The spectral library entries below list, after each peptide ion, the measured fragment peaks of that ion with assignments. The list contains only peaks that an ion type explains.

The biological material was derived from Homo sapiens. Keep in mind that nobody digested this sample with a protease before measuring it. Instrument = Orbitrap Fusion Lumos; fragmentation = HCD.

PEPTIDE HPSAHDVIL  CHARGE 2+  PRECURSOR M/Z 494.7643
110.071 187 = H immonium
132.102 72 = y1
159.076 17 = internal SA
187.108 42 = internal DV-CO
215.103 51 = internal DV
235.119 49 = b2
245.186 95 = y2
253.093 26 = internal HD
265.627 68 = b5++
304.144 23 = b3-H2O
314.135 78 = b6-H2O++
323.141 1000 = b6++
363.670 43 = b7-H2O++
372.675 750 = b7++
393.188 31 = b4
411.162 20 = internal SAHD
429.215 57 = b8++
508.215 80 = internal PSAHD
530.244 31 = b5
607.283 107 = internal PSAHDV
627.264 67 = b6-H2O
645.274 184 = b6
716.348 54 = a7
726.330 81 = b7-H2O
744.343 284 = b7
851.461 59 = y8
857.425 33 = b8
Est. probability: 0.99

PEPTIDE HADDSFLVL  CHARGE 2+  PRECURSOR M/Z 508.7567
110.071 68 = H immonium
120.081 177 = F immonium
132.102 401 = y1
209.103 65 = b2
213.160 18 = y2-H2O
231.170 210 = y2
324.131 25 = b3
439.157 65 = b4
526.189 138 = b5
645.263 97 = a6
655.247 355 = b6-H2O
673.258 803 = b6
758.347 258 = a7
768.333 111 = b7-H2O
786.342 1000 = b7
857.418 37 = a8
885.409 118 = b8
Est. probability: 0.99

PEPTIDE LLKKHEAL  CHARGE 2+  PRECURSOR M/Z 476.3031
110.071 61 = H immonium
132.102 123 = y1
173.092 145 = internal EA-CO
183.076 51 = internal EA-H2O
199.180 803 = a2
201.087 92 = internal EA
203.139 131 = y2
226.119 33 = y4-H2O++
227.175 169 = b2
242.187 35 = b4++
257.198 42 = internal KK
267.108 83 = internal HE
314.172 38 = y3-H2O
338.145 32 = internal HEA
354.213 113 = y6-H2O++
354.709 54 = y6-NH3++
363.219 276 = y6++
366.232 37 = b6-H2O++
375.237 134 = b6++
394.255 33 = internal KKH
401.750 62 = b7-H2O++
410.755 426 = b7++
419.761 650 = y7++
466.241 34 = internal KHEA
467.298 114 = parent-H2O++
467.792 72 = parent-NH3++
469.240 245 = y4
483.366 44 = b4
523.299 136 = internal KKHE
579.326 30 = y5-H2O
597.336 298 = y5
602.413 104 = b5-H2O
707.419 225 = y6-H2O
725.430 1000 = y6
749.470 90 = b6
820.504 95 = b7
838.514 309 = y7
Est. probability: 0.99

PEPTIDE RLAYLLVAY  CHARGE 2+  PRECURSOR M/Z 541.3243
136.076 345 = Y immonium
182.081 655 = y1
213.158 78 = internal LV
253.118 296 = y2
504.291 103 = b4
617.378 445 = b5
730.462 1000 = b6
801.537 409 = a7
829.530 798 = b7
872.574 176 = a8
900.568 361 = b8
Est. probability: 0.99

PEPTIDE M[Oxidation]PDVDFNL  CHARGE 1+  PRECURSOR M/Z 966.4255
120.081 355 = F immonium
181.097 285 = b2-CH4SO
245.095 831 = b2
246.145 235 = y2
296.124 577 = b3-CH4SO
312.156 450 = internal PDV
330.130 299 = internal DVD
360.122 736 = b3
395.192 554 = b4-CH4SO
427.182 815 = internal PDVD
431.195 490 = a4
441.181 211 = b4-H2O
459.190 1000 = b4
510.220 791 = b5-CH4SO
556.204 558 = b5-H2O
574.212 628 = b5
657.286 359 = b6-CH4SO
688.296 106 = internal PDVDFN
693.291 191 = a6
703.277 173 = b6-H2O
721.287 121 = b6
771.332 278 = b7-CH4SO
819.392 137 = y7
902.425 541 = parent-CH4SO
Est. probability: 0.99